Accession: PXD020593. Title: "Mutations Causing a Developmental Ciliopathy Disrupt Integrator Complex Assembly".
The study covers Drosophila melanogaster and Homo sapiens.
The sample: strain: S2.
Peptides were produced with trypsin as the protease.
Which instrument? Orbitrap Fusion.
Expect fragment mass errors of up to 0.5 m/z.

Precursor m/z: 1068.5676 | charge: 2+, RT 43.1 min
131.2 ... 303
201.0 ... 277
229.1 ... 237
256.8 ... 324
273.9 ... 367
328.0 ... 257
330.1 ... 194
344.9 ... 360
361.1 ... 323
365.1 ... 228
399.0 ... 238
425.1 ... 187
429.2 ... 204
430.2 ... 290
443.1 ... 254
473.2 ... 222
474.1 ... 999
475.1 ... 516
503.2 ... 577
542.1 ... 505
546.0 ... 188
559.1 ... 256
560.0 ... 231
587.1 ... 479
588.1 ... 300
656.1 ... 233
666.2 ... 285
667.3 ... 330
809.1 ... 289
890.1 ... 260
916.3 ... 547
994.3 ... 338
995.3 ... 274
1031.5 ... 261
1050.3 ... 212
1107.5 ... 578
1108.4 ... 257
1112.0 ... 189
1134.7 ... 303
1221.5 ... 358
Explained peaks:
| m/z | ion |
|---|---|
| 503.2 | y4 |
| 666.2 | y5 |
| 994.3 | y8 |
| 1107.5 | y9 |
| 273.9 | b2 |
| 344.9 | b3 |
| 474.1 | b4 |
| 587.1 | b5 |
| 916.3 | b8 |
| 559.1 | a5 |
| 995.3 | y8 13C |
| 1108.4 | y9 13C |
Candidate peptides:
#1 LC(cam)AEILSEILSQLYDLQK	very strong, 99%
Modified residues: carbamidomethylation on C2
Chemical formula: C95H158N22O31S
Cleavages seen: 9 of 17
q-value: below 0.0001